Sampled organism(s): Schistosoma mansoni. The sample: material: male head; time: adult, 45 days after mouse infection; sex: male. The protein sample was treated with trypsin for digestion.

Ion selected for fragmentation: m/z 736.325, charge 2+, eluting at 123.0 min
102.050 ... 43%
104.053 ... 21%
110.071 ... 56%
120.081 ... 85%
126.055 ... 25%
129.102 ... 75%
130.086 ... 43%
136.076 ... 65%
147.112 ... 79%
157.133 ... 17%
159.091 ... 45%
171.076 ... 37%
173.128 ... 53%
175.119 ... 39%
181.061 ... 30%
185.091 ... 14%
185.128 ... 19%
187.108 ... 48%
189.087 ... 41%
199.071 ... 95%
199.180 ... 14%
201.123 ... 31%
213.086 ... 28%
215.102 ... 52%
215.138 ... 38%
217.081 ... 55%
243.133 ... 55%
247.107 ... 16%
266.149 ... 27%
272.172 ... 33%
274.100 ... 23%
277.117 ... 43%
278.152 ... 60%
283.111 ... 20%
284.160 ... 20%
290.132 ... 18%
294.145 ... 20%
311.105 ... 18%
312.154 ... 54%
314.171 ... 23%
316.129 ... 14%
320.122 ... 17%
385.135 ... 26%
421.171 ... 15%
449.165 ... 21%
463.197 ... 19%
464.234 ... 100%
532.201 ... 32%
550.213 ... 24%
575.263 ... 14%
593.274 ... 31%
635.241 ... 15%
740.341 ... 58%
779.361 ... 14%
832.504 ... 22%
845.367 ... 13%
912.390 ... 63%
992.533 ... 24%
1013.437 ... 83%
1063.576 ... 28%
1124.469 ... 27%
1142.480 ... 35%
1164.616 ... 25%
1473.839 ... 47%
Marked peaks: imm. M = 104.053, imm. F = 120.081, y1-H2O = 129.102, y1-NH3 = 130.086, y1 = 147.112, imm. W = 159.091, int(SL-CO) = 173.128, a2 = 189.087, b2-H2O = 199.071, int(SL) = 201.123, int(LE-CO) = 215.138, b2 = 217.081, int(LE) = 243.133, int(TGD) = 274.100, int(FE) = 277.117, y2 = 278.152, b3-H2O = 312.154, int(EW) = 316.129, int(GDF) = 320.122, int(TGDF) = 421.171, int(GDFE) = 449.165, int(FEW) = 463.197, y3 = 464.234, y4-H2O = 575.263, y4 = 593.274, y5 = 740.341, y7 = 912.390, y8 = 1013.437, y9-H2O = 1124.469, y9 = 1142.480
What it could be: {"ESLETGDFEWMK": "99%"}
Modifications: none; Elemental formula: C65H94N14O23S; Monoisotopic mass: 1470.6337 Da; Intensity explained: 59%; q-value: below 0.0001; Source protein: Putative cytochrome C oxidase polypeptide vib (C4Q820); Residues the ladder does not order: E1-S2, G6-D7